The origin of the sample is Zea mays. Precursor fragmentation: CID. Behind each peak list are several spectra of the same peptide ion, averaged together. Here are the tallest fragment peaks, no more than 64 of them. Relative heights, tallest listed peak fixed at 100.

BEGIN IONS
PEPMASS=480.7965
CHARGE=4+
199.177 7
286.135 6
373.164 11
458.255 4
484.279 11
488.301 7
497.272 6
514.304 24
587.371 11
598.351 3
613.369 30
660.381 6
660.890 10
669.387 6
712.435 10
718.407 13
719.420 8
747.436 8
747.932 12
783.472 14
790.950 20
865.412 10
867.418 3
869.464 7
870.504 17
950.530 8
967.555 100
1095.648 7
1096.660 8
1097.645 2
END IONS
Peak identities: 967.56: y9, 613.37: y5, 514.30: y4, 790.95: y15^2, 870.50: y8, 783.47: y7, 747.93: y14^2 isotope, 373.16: int. SGVE, 484.28: y9^2, 950.53: y9-17, 747.44: y14^2, 1096.66: y10 isotope, 1095.65: y10, 199.18: a2, 669.39: y12^2, 286.14: int. GVE, 497.27: y4-17, 660.38: y12-18^2
Best match: LLLSGVELKPSAVVNKPR
Estimated confidence: 0.99
PTMs: none; Monoisotopic mass: 1919.1568 Da; Stretches of unproven order: G5-V6, E7-L8, A12-V13, N15-R18